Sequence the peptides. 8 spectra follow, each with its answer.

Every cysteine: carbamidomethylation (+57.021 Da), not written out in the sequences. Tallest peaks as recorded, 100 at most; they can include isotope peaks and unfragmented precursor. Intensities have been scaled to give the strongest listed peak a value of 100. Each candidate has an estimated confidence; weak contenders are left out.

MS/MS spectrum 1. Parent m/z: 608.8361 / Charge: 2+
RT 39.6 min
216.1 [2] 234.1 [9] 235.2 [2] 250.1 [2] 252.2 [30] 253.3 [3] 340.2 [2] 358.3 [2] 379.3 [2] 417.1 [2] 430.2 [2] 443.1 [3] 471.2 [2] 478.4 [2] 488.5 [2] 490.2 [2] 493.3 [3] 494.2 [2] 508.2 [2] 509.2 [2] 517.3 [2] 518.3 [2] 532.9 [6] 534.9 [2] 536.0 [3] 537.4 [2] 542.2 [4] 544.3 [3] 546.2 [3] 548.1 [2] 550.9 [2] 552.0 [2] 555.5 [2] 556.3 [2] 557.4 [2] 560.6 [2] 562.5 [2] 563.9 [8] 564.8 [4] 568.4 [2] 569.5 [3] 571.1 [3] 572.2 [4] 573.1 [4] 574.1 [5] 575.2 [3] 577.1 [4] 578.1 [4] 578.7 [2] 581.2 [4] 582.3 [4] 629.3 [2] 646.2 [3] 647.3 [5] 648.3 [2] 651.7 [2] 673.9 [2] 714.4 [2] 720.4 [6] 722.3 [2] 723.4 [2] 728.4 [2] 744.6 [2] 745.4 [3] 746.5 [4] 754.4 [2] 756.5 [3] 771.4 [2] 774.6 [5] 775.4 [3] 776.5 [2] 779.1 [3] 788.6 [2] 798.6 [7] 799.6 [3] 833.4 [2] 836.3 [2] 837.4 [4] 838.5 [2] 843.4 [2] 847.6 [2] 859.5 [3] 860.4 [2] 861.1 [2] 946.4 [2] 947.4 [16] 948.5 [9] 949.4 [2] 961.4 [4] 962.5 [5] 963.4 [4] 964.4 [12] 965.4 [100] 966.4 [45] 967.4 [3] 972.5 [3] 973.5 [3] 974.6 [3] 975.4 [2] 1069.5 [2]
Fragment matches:
y2 252.2
y5 647.3
y6 746.5
y7 859.5
b8 965.4
y2-H2O 234.1
b8-H2O 947.4
y5 13C 648.3
y7 13C 860.4
b8 13C 966.4
Peptide candidates: {"EIDLVNR[Label:13C(6)15N(4)]DPK[Label:13C(6)15N(2)]": "99%"}

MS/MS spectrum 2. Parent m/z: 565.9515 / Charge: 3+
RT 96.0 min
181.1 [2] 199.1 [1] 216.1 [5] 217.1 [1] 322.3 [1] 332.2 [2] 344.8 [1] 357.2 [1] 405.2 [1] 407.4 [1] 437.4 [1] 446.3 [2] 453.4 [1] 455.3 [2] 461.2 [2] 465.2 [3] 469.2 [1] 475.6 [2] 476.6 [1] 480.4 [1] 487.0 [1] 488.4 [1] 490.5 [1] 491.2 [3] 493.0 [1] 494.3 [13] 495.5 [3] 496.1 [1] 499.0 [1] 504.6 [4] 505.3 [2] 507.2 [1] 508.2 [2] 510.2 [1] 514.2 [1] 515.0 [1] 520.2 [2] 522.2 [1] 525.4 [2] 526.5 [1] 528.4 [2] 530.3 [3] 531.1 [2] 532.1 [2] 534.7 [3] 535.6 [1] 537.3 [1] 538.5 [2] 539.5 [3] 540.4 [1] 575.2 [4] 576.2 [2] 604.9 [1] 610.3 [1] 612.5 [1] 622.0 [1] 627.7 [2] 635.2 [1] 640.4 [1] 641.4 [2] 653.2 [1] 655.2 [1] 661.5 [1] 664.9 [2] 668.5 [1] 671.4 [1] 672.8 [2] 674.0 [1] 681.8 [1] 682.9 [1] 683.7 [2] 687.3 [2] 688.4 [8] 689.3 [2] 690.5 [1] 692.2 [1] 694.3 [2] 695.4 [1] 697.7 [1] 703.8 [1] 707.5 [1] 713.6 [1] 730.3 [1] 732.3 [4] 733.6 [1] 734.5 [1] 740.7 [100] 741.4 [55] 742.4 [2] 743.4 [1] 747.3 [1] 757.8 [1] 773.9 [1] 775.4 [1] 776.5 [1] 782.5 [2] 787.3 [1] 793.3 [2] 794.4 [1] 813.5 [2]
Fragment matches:
y2 332.2
y4 575.2
y5 688.4
y11 2+ 740.7
y11 3+ 494.3
b2 216.1
y4 13C 576.2
y5 13C 689.3
Peptide candidates: {"SQPER[Label:13C(6)15N(4)]DWVLNEFR[Label:13C(6)15N(4)]": "99%"}

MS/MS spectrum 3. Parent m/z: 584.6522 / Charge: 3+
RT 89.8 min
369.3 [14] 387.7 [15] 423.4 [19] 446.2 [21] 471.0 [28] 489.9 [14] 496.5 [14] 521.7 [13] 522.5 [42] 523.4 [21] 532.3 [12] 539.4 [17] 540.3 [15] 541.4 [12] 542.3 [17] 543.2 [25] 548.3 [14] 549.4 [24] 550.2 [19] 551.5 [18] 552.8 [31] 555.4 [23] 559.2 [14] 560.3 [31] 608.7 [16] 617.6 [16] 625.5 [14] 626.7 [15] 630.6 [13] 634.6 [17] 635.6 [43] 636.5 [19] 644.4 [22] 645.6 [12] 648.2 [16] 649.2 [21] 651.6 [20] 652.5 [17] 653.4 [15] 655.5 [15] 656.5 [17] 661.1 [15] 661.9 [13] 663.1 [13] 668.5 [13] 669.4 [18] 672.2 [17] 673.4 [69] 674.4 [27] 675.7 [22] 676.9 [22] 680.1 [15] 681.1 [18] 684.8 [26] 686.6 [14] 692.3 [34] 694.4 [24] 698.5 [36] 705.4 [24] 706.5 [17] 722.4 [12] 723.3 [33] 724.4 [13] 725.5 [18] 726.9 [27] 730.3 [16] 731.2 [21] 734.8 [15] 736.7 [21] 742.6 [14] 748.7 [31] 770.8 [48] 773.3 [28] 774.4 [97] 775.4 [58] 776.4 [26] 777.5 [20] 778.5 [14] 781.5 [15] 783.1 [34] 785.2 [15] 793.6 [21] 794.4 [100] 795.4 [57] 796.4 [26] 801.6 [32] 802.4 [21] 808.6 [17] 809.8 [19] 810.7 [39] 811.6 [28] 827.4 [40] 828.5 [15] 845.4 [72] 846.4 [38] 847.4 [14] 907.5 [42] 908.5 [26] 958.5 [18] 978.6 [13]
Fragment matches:
y4 446.2
y5 560.3
y6 673.4
y7 774.4
y8 845.4
y8 2+ 423.4
y9 958.5
y15 2+ 810.7
b6 723.3
b7 794.4
b8 907.5
b9 978.6
b9 2+ 489.9
b15 2+ 801.6
y6 13C 674.4
b6 13C 724.4
y7 13C 775.4
b7 13C 795.4
y8 13C 846.4
b8 13C 908.5
Peptide candidates: {"K[Label:2H(4)]CMLDAALATLNTHGK[Label:2H(4)]": "99%"}

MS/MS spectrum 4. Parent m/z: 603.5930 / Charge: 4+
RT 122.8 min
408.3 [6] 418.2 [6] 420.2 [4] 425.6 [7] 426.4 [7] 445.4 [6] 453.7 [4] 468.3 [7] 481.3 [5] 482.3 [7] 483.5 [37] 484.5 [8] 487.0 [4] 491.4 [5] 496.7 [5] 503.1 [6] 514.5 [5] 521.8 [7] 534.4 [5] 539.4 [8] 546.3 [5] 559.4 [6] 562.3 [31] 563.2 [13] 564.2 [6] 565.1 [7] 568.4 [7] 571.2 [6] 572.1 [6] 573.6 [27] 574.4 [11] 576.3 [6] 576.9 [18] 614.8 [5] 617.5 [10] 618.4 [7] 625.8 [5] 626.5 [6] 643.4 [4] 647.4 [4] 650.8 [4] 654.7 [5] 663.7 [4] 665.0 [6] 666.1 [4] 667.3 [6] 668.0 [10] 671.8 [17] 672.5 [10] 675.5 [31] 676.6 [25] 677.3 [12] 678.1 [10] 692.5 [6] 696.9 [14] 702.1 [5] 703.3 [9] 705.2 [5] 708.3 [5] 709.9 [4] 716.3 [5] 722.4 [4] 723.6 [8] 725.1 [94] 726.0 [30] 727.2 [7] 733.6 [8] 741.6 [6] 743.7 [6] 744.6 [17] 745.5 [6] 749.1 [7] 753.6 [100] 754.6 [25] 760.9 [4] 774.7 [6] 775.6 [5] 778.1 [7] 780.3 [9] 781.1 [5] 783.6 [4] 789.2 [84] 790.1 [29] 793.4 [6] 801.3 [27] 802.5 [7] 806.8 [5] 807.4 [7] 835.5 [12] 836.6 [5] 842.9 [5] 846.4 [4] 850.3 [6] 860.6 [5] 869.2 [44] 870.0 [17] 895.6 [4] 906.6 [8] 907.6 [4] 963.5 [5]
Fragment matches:
y14 2+ 725.1
y15 2+ 753.6
y16 2+ 789.2
y17 2+ 869.2
b5 491.4
b6 562.3
b7 675.5
b8 835.5
b9 906.6
y15-H2O 2+ 744.6
b6 13C 563.2
b8 13C 836.6
b9 13C 907.6
Peptide candidates: {"K[Label:13C(6)15N(2)]GLIAAICAGPTALLAHEIGFGSK[Label:13C(6)15N(2)]": "99%"}

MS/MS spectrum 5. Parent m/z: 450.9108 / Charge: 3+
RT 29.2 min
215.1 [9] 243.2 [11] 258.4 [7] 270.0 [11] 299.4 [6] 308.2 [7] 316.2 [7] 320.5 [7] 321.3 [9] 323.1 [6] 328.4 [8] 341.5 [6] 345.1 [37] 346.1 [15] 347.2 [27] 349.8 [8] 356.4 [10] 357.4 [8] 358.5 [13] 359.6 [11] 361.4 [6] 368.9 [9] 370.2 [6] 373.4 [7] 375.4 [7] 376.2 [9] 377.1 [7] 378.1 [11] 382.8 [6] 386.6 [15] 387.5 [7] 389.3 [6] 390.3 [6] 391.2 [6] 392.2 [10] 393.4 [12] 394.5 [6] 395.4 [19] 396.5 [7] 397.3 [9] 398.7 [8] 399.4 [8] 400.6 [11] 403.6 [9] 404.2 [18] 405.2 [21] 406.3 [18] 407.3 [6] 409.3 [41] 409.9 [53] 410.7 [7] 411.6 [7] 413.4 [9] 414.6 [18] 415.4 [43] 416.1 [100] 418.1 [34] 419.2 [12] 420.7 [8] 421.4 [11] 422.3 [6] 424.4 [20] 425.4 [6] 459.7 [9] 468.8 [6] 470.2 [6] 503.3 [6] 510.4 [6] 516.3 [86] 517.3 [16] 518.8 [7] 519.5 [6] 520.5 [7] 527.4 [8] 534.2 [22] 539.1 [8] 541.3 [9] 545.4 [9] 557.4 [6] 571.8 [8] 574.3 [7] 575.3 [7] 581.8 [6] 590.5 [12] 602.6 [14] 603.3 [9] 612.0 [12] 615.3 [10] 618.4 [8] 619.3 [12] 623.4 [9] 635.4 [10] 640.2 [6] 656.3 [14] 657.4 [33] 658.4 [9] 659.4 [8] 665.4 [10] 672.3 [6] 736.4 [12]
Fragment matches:
y2 328.4
y3 415.4
y4 516.3
y5 615.3
y10 2+ 612.0
b3 243.2
b4 405.2
b6 635.4
b7 736.4
b7 2+ 368.9
b8 2+ 418.1
b8-H2O 2+ 409.3
a3 215.1
y4 13C 517.3
Peptide candidates: {"GANR[Label:13C(6)]TETVTSFR[Label:13C(6)]": "98%"}

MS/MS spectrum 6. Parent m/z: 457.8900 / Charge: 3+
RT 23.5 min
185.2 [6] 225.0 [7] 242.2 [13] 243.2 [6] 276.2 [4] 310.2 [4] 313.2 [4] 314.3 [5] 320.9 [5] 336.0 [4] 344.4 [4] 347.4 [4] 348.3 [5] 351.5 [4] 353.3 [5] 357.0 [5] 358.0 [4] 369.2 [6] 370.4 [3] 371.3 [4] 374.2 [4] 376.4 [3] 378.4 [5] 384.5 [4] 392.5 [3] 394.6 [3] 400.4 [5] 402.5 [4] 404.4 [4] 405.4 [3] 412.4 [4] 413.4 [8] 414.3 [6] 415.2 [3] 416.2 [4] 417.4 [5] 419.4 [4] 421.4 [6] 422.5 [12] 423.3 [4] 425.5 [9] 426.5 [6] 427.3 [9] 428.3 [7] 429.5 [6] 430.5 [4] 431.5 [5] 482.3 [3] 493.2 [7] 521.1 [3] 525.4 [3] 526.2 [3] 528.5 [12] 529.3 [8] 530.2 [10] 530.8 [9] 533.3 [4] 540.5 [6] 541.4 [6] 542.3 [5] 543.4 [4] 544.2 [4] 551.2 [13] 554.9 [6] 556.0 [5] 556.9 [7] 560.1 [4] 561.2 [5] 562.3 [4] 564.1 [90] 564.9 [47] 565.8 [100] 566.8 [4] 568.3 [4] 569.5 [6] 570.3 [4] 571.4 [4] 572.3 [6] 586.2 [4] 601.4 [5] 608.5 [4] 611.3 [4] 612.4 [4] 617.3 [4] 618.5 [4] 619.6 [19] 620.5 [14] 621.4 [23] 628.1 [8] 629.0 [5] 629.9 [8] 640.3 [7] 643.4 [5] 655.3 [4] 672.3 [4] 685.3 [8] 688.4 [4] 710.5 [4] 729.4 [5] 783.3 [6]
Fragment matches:
y1 185.2
y4 572.3
y5 643.4
y9 2+ 530.2
y10 2+ 565.8
b2 242.2
b3 313.2
b6 628.1
b7 729.4
Peptide candidates: {"LQAGEETASHYR[Label:13C(6)15N(4)]": "99%"}

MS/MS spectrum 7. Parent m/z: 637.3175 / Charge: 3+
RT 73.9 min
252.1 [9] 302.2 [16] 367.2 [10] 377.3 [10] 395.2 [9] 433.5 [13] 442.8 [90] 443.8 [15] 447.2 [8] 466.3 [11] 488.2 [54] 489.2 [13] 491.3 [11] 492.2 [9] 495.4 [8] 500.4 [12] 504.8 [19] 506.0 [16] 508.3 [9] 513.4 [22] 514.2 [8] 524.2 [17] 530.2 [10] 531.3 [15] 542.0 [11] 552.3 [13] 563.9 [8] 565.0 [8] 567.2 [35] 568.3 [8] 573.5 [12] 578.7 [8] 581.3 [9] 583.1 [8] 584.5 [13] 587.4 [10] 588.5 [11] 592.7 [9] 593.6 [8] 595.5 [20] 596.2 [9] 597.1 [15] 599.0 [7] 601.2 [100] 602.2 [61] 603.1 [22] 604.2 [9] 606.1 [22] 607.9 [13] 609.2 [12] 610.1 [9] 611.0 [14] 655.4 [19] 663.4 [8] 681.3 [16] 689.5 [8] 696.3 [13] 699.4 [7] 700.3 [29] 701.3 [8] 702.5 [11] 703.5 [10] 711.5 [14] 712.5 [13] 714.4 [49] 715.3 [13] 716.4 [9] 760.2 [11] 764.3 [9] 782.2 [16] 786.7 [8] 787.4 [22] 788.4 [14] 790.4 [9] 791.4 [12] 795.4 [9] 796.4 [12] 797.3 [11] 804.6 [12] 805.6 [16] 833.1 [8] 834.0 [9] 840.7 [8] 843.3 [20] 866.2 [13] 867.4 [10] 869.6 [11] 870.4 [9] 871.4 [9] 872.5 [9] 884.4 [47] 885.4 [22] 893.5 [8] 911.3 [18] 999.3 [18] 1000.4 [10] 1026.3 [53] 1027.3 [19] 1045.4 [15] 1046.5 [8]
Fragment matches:
y4 488.2
y5 601.2
y6 700.3
y7 787.4
y8 884.4
y8 2+ 442.8
y9 999.3
y9 2+ 500.4
y10 2+ 565.0
b6 681.3
b7 782.2
b8 911.3
b9 1026.3
b9 2+ 514.2
b12 2+ 655.4
y5-H2O 583.1
y4 13C 489.2
y6 13C 701.3
y7 13C 788.4
y8 13C 885.4
y9 13C 1000.4
b9 13C 1027.3
Peptide candidates: {"GK[Label:13C(6)15N(2)]TQEETEDPSVIGEFK[Label:13C(6)15N(2)]": "99%"}

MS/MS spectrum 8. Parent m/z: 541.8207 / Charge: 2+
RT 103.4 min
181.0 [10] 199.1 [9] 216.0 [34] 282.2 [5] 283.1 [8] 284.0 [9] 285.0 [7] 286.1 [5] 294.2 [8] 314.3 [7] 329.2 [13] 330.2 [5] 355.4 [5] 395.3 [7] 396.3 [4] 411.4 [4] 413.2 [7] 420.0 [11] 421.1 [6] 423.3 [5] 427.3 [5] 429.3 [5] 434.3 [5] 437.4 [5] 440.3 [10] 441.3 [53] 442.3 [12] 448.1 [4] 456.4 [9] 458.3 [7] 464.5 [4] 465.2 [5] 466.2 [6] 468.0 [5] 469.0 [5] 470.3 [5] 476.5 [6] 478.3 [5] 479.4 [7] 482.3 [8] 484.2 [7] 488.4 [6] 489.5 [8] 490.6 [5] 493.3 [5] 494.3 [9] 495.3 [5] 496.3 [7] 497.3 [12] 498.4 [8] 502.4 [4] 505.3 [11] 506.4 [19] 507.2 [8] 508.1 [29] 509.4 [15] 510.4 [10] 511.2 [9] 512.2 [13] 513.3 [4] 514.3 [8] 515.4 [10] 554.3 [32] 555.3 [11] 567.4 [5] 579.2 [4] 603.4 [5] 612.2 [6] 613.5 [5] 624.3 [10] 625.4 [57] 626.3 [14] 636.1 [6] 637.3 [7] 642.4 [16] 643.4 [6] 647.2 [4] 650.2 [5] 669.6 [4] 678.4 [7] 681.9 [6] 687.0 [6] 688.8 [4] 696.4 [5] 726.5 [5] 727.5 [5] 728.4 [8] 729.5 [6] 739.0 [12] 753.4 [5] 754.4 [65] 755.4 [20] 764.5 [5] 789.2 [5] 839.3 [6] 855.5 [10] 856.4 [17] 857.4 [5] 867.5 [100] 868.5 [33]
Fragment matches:
y1 181.0
y2 294.2
y3 441.3
y4 554.3
y5 625.4
y6 754.4
y7 867.5
b2 216.0
b3 329.2
b6 642.4
y3-H2O 423.3
b2-NH3 199.1
b4-H2O 440.3
b5-NH3 512.2
b6-H2O 624.3
y3 13C 442.3
b5-NH3 13C 513.3
y4 13C 555.3
y5 13C 626.3
b6 13C 643.4
y6 13C 755.4
y7 13C 868.5
Peptide candidates: {"SQLEAIFLR[Label:13C(6)]": "99%"}

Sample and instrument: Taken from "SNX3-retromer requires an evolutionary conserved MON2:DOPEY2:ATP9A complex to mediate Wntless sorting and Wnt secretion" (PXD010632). In terms of species, the sample is from Homo sapiens. Experimental condition: strain: RPE-1; material: cell lysate; extract: GFP nanotrap immunoprecipitation; silac channels: GFP (light), GFP-SNX3 (medium), GFP-SNX12 (heavy). Enzymatic digestion was performed using trypsin. Fragmentation was carried out by CID, with LTQ Orbitrap Velos as the instrument. Expect fragment mass errors of up to 0.5 m/z.